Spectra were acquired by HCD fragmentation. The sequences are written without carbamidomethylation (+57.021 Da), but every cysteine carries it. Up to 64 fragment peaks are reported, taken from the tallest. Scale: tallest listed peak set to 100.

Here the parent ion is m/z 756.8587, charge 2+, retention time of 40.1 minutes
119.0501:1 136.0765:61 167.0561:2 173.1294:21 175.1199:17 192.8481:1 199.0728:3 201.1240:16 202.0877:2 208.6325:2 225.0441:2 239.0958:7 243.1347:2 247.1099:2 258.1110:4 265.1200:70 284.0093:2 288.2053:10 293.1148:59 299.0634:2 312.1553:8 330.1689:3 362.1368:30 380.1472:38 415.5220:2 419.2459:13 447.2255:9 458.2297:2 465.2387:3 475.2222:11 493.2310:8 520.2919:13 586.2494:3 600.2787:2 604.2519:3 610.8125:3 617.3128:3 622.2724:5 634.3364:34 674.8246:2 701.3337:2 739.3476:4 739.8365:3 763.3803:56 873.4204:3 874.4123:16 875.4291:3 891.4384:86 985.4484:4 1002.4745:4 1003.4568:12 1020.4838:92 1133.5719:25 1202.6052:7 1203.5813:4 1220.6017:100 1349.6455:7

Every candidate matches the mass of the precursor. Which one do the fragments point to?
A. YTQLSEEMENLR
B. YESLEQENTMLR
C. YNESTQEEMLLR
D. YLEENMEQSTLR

B = YESLEQENTMLR.

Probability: 99%
Assigned peaks: 136.0765 -> imm. Y, 173.1294 -> int SL-CO, 175.1199 -> y1, 201.1240 -> int SL, 243.1347 -> int LE, 258.1110 -> int EQ, 265.1200 -> a2, 288.2053 -> y2, 293.1148 -> b2, 312.1553 -> int ESL-H2O, 330.1689 -> int ESL, 362.1368 -> b3-H2O, 380.1472 -> b3, 419.2459 -> y3, 458.2297 -> int SLEQ, 465.2387 -> a4, 475.2222 -> b4-H2O, 493.2310 -> b4, 520.2919 -> y4, 617.3128 -> y5-NH3, 622.2724 -> b5, 634.3364 -> y5, 763.3803 -> y6, 873.4204 -> y7-H2O, 874.4123 -> y7-NH3, 891.4384 -> y7, 1002.4745 -> y8-H2O, 1003.4568 -> y8-NH3, 1020.4838 -> y8, 1133.5719 -> y9, 1203.5813 -> y10-NH3, 1220.6017 -> y10, 1349.6455 -> y11